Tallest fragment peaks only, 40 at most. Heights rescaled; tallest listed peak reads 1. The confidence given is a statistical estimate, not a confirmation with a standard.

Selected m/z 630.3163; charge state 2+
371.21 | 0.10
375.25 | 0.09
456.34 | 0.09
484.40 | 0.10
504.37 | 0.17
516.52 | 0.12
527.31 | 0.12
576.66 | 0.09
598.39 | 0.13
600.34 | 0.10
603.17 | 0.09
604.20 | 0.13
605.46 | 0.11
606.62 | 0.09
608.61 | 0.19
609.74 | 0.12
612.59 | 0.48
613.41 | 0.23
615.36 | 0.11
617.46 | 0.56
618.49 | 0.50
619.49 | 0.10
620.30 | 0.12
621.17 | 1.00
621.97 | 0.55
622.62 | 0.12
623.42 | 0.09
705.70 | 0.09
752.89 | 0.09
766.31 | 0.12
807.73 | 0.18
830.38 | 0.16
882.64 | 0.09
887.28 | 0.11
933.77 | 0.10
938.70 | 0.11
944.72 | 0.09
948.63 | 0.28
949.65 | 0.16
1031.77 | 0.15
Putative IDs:
* IDSNNVLEAER - 99%
Explained intensity: 35% | Cleavages seen: 6 of 10 | Observed mass: 1258.618 Da | Residues the ladder does not order: I1-D2, N5-V6, A9-R11
Fragment assignments:
371.21 | 0.10 (?)
375.25 | 0.09 (y3)
456.34 | 0.09 (?)
484.40 | 0.10 (?)
504.37 | 0.17 (y4)
516.52 | 0.12 (y9(2+))
527.31 | 0.12 (b5-17)
576.66 | 0.09 (?)
598.39 | 0.13 (?)
600.34 | 0.10 (?)
603.17 | 0.09 (?)
604.20 | 0.13 (?)
605.46 | 0.11 (?)
606.62 | 0.09 (?)
608.61 | 0.19 (?)
609.74 | 0.12 (?)
612.59 | 0.48 (?)
613.41 | 0.23 (?)
615.36 | 0.11 (?)
617.46 | 0.56 (y5)
618.49 | 0.50 (?)
619.49 | 0.10 (?)
620.30 | 0.12 (?)
621.17 | 1.00 (precursor-18(2+))
621.97 | 0.55 (?)
622.62 | 0.12 (?)
623.42 | 0.09 (?)
705.70 | 0.09 (?)
752.89 | 0.09 (?)
766.31 | 0.12 (?)
807.73 | 0.18 (?)
830.38 | 0.16 (y7)
882.64 | 0.09 (?)
887.28 | 0.11 (?)
933.77 | 0.10 (?)
938.70 | 0.11 (b9-18)
944.72 | 0.09 (y8)
948.63 | 0.28 (?)
949.65 | 0.16 (?)
1031.77 | 0.15 (y9)

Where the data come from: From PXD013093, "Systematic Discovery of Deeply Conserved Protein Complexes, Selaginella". Sample organism: Selaginella moellendorffii. Co-fractionation mass spectrometry of a native protein extract from the spike moss Selaginella moellendorffii to discover conserved protein complexes. One extract from green tissue was separated by size exclusion chromatography and by a triple-column ion exchange series, and each fraction was analysed by LC-MS/MS. Proteins were digested with trypsin. Instrument | Orbitrap Fusion Lumos. The fragment scans are low resolution (about ±0.5 m/z).